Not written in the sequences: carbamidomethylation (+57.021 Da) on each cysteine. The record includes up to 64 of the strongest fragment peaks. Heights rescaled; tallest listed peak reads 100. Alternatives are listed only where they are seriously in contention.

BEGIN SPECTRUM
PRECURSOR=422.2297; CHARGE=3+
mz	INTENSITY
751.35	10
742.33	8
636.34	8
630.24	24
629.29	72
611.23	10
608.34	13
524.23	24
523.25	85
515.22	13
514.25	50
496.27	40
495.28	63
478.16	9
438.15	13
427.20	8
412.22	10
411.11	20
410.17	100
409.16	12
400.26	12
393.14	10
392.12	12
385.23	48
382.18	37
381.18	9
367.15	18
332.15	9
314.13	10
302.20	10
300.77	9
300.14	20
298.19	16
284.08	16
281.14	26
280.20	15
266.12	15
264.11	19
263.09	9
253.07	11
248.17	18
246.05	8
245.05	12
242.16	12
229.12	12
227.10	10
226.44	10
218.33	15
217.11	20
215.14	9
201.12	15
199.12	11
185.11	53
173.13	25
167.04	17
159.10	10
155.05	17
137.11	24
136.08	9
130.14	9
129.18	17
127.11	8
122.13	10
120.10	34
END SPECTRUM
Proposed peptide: NR(+10)EILDESLR(+10), near certain, 99%
Molecular formula: C39[13C]12H89N9[15N]8O19
Precursor mass error: -1.1 ppm
Share of listed intensity explained: 54%
Backbone bonds with an ion: 8 of 9
Source protein: Programmed cell death 6-interacting protein (PDCD6IP, Q8WUM4)
Residues: 447-456
Species: Homo sapiens
Precursor neutral mass: 1263.667 Da
Order not shown by the fragments: N1-R2
Fragment matches:
* 410.17 = b_3
* 523.25 = b_4
* 629.29 = y_5
* 495.28 = a_4
* 185.11 = y_1
* 514.25 = y_4
* 385.23 = y_3
* 382.18 = a_3
* 281.14 = b_2
* 630.24 = y_5 iso1
* 524.23 = b_4 iso1
* 411.11 = b_3 iso1
* 264.11 = b_2-17
* 298.19 = y_2
* 280.20 = y_2-18
* 515.22 = y_4 iso1
* 392.12 = b_3-18
* 751.35 = b_6
* 263.09 = b_2-18
* 636.34 = b_5
* 742.33 = y_6

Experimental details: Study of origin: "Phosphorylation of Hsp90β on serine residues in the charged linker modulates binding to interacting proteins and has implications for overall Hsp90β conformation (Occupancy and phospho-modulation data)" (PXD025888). Material from Homo sapiens was analysed. The measurements were made on Orbitrap Fusion. Fragment masses are of low resolution, good to about 0.5 m/z.